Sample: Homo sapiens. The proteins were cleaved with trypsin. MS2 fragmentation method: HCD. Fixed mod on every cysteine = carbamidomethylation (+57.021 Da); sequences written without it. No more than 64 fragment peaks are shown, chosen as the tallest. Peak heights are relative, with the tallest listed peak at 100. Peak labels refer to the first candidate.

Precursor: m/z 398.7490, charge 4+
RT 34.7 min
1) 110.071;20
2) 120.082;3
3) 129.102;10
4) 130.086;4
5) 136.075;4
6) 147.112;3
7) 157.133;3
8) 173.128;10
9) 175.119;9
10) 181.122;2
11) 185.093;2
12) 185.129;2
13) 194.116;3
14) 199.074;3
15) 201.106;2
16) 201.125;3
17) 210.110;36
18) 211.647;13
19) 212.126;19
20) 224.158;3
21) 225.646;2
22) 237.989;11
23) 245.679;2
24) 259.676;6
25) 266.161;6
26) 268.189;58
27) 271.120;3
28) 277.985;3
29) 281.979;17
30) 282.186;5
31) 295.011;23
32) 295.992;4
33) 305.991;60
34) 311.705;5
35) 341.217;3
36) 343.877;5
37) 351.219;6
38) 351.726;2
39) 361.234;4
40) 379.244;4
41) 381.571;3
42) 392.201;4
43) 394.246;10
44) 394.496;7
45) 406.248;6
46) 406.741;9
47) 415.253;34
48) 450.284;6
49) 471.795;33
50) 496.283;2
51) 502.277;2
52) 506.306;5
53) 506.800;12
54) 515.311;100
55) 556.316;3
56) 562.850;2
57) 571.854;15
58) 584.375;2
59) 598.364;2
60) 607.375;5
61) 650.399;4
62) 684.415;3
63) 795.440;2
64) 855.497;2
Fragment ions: y1 (175.119) | y6 2+ (415.253) | y7 2+ (471.795) | y8 2+ (515.311) | y8 3+ (343.877) | y9 2+ (571.854) | y9 3+ (381.571) | y10 2+ (607.375) | b2 (266.161) | b3 (379.244) | b4 (450.284) | b4 2+ (225.646) | b5 2+ (282.186) | b6 (650.399) | y4-NH3 (556.316) | y5-NH3 (684.415) | y6-H2O 2+ (406.248) | y6-NH3 2+ (406.741) | y8-H2O 2+ (506.306) | y8-NH3 2+ (506.800) | y9-H2O 2+ (562.850) | y10-H2O 2+ (598.364) | b3-H2O (361.234) | b3-H2O 2+ (181.122) | parent-H2O 4+ (394.246) | parent-NH3 4+ (394.496) | internal-IA-CO (157.133) | internal-LS-CO (173.128) | internal-IA (185.129) | internal-LS (201.125) | imm(H) (110.071)
Suggested sequence: HKIALSIQKLRER
Confidence in the match: 0.99
Modifications: none | Elemental formula: C70H126N24O18 | Precursor mass error: -0.8 ppm | Explained intensity: 51% | Bonds covered: 7 of 12 | Source protein: Protein Smaug homolog 2 (SAMD4B, Q5PRF9) | Protein positions: 347-359 | Neutral mass: 1590.967 Da | Residues the ladder does not order: H1-K2, Q8-E12